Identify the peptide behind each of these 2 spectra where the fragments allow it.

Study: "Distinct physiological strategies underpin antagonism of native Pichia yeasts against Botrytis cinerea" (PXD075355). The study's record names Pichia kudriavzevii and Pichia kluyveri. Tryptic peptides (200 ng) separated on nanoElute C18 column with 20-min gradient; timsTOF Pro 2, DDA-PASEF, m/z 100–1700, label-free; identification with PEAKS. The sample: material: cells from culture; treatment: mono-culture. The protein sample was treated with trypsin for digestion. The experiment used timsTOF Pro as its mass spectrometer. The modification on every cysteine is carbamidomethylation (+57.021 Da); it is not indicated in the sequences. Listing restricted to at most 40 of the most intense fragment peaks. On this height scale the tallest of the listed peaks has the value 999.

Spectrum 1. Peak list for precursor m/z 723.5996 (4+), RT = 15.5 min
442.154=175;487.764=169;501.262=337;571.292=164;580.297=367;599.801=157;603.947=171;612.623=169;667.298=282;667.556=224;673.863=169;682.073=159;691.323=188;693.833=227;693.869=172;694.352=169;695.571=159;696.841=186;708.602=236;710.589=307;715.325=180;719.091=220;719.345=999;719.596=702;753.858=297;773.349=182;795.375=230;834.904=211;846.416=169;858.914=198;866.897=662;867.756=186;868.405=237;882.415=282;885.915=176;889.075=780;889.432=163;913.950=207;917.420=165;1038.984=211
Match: LISHLHDGQGTGSSDYIPRPYDSTM(+15.99)K [0.60]; alternatively something else [0.40]
Neutral mass: 2890.369 Da
Assigned peaks: 719.345 [p-NH3⁴⁺]; 889.075 [y24³⁺]; 719.596 [p-NH3⁴⁺+i]; 866.897 [y15²⁺]; 580.297 [b11²⁺]; 501.262 [b9²⁺]; 882.415 [b17-H2O²⁺]; 693.833 [y11²⁺]; 719.091 [p-H2O⁴⁺]; 917.420 [y16²⁺]; 571.292 [b11-H2O²⁺]; 599.801 [b12-H2O²⁺]

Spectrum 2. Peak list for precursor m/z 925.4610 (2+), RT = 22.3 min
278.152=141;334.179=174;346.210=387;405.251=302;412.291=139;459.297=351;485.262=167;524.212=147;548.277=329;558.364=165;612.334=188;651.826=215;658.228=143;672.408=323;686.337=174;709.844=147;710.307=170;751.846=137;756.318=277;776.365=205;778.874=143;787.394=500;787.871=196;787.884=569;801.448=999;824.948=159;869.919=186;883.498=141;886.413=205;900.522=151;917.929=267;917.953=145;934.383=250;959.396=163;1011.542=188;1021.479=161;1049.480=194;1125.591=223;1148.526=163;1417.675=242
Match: LYGVDCNQVENVLQAK [0.99]
Elemental formula: C79H128N22O27S | Neutral mass: 1848.907 Da
Assigned peaks: 801.448 [y7]; 787.394 [y14²⁺]; 346.210 [y3]; 459.297 [y4]; 548.277 [b5]; 672.408 [y6]; 1417.675 [y12]; 1125.591 [y10-NH3]; 651.826 [y11²⁺]; 1049.480 [b9]; 1011.542 [y9-NH3]; 334.179 [b3]; 558.364 [y5]; 1021.479 [a9]; 900.522 [y8]; 778.874 [y14-NH3²⁺]; 883.498 [y8-NH3]